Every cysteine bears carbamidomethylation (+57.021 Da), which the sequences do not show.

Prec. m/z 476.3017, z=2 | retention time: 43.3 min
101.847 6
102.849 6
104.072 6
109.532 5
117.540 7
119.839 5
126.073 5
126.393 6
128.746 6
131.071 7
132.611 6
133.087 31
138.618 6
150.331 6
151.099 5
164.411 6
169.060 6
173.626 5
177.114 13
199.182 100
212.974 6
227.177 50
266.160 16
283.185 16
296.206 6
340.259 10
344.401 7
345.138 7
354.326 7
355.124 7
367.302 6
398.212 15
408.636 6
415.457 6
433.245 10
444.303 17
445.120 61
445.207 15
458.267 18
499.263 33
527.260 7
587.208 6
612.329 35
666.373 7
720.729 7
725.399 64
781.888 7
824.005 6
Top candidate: LLLLTDQK(+8) [almost certain]
Elemental formula: C37[13C]6H78N8[15N]2O13; Calculated mass: 950.5892 Da; Precursor error: -0.4 ppm; Protein: Glutamate 5-kinase (proB, P0A7B7); Protein positions: 165-172; Stretches of unproven order: Q7-K8
Ions assigned: 199.182 (a2), 725.399 (y6), 227.177 (b2), 612.329 (y5), 499.263 (y4), 283.185 (y2), 266.160 (y2-NH3), 398.212 (y3), 340.259 (b3), 345.138 (internal-TDQ)

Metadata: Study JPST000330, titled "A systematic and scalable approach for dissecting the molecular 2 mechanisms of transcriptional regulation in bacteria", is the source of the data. organism=Escherichia coli. Digestion of the proteins employed trypsin. For these measurements the instrument was LTQ Orbitrap Elite and fragmentation was done by HCD.